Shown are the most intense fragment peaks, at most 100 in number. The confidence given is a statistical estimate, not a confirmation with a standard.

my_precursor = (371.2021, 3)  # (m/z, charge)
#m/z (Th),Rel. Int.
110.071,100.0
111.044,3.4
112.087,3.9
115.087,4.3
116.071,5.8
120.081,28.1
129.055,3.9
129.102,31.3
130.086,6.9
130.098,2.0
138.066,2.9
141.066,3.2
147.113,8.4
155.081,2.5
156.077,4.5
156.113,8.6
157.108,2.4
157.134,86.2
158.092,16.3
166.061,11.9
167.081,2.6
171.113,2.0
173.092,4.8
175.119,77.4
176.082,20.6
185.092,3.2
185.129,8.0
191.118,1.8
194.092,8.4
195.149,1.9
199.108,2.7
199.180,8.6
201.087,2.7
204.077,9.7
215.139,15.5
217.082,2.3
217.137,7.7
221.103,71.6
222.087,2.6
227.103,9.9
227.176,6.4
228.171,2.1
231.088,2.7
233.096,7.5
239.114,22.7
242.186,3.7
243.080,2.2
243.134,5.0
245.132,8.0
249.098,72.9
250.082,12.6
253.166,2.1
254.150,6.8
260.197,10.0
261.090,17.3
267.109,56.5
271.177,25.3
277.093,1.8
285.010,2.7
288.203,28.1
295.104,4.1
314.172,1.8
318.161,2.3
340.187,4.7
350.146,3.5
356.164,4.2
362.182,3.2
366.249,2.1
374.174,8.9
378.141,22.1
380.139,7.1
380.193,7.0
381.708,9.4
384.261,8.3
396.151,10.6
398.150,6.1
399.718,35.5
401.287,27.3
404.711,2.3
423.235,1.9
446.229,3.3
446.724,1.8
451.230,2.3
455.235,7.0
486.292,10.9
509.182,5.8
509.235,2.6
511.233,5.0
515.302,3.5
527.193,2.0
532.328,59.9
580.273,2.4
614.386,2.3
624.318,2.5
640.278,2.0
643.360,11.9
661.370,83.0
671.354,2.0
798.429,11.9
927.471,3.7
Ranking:
- ALEHEMLLR, 0.99
Modified residues: none
Molecular formula: C48H82N14O14S
Theoretical neutral mass: 1110.5856 Da
Precursor error: -1.0 ppm
Backbone bonds with an ion: 7 of 8
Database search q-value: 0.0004
Residues the ladder does not order: A1-L2
Fragment annotation: 110.071 is immonium H; 112.087 is immonium R-17; 157.108 is y1-18; 157.134 is a2; 158.092 is y1-17; 175.119 is y1; 185.129 is b2; 199.180 is internal LL-28; 215.139 is internal LE-28; 217.137 is internal ML-28; 227.176 is internal LL; 233.096 is internal EM-28; 239.114 is internal EH-28; 243.080 is internal EM-18; 243.134 is internal LE; 245.132 is internal ML; 249.098 is internal EH-18; 261.090 is internal EM; 267.109 is internal EH; 271.177 is y2-17; 288.203 is y2; 314.172 is b3; 356.164 is b6^2; 362.182 is internal LEH-18; 374.174 is internal EML; 378.141 is internal EHE-18; 380.139 is internal HEM-18; 380.193 is internal LEH; 384.261 is y3-17; 396.151 is internal EHE; 398.150 is internal HEM; 399.718 is y6^2; 401.287 is y3; 423.235 is a4; 451.230 is b4; 455.235 is y7-18^2; 509.235 is internal LEHE; 511.233 is internal HEML; 515.302 is y4-17; 527.193 is internal EHEM; 532.328 is y4; 580.273 is b5; 643.360 is y5-18; 661.370 is y5; 798.429 is y6; 927.471 is y7

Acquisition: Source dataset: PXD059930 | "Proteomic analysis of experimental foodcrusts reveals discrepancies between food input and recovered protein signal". Proteins were subjected to digestion with trypsin. Fragmentation was carried out by HCD, with Orbitrap Fusion as the instrument.